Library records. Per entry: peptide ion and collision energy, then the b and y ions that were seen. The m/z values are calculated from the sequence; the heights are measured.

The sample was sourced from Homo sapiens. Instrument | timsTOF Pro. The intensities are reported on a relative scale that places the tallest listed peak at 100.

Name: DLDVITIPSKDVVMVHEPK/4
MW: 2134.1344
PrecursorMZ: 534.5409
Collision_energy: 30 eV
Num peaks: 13
229.118 94 b2+
344.145 11 b3+
420.226 100 y7++
527.273 40 y9++
609.336 83 y5+
634.837 10 y11++
683.363 89 y12++
740.376 46 y6+
770.429 53 b7+
790.429 70 y14++
839.444 57 y7+
946.495 25 b17++
1053.540 54 y9+

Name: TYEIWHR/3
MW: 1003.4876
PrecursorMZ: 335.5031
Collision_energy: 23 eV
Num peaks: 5
249.632 56 y3++
312.178 12 y2+
498.257 100 y3+
611.341 23 y4+
740.384 27 y5+

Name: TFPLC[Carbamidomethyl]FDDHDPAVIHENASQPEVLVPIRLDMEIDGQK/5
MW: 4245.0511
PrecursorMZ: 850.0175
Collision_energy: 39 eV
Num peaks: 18
249.123 49 b2+
332.193 41 y3+
346.176 39 b3+
447.220 28 y4+
560.304 52 y5+
619.291 45 b5+
689.346 91 y6+
707.872 100 y12++
757.406 33 y13++
758.332 88 b13++
813.948 41 y14++
820.387 30 y7+
863.482 71 y15++
935.414 43 y8+
976.530 68 y17++
1084.075 50 y19++
1345.552 6 b11+
1415.742 12 y25++